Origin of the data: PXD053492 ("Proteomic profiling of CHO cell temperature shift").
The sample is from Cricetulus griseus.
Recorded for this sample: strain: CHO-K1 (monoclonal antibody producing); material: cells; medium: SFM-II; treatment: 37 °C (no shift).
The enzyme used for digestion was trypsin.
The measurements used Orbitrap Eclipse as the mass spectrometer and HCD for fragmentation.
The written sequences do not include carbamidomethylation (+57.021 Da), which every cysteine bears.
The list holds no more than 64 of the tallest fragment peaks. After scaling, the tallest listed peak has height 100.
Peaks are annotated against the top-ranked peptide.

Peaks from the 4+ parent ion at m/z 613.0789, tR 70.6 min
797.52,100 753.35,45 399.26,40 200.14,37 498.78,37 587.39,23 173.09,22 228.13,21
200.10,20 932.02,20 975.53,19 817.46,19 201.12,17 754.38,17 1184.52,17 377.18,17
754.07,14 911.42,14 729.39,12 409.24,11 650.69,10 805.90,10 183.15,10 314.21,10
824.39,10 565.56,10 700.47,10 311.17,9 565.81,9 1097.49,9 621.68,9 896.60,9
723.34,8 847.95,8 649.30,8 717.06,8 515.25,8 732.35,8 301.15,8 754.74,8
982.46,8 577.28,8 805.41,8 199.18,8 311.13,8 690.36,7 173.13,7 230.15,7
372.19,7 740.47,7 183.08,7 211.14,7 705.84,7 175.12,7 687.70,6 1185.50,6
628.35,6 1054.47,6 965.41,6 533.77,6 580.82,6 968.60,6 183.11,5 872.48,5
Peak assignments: b2 = 173.09; y1 = 175.12; b3 = 301.15; int ISL = 314.21; b4 = 372.19; y7++ = 399.26; y5 = 587.39; y17+++ = 621.68; y18+++ = 650.69; y6 = 700.47; y20+++ = 717.06; y7 = 797.52; y8 = 896.60; y17++ = 932.02; y18++ = 975.53
Suggested sequence: TAQAQSPADHSTETKVPISLVLR [highly likely, 90%]
Share of listed intensity explained: 35%
Bond coverage: 10 of 22
Observed mass: 2448.286 Da
Order not fixed by the main ion series: T1-A2, P7-K15, S19-L22
Probable co-eluting peptide: NLTVILSDASAPGEGEHK, charge 3, m/z 613.31; its peaks: b2 = 228.13; y7 = 753.35; y8 = 824.39; y9 = 911.42; y10 = 982.46; y11 = 1097.49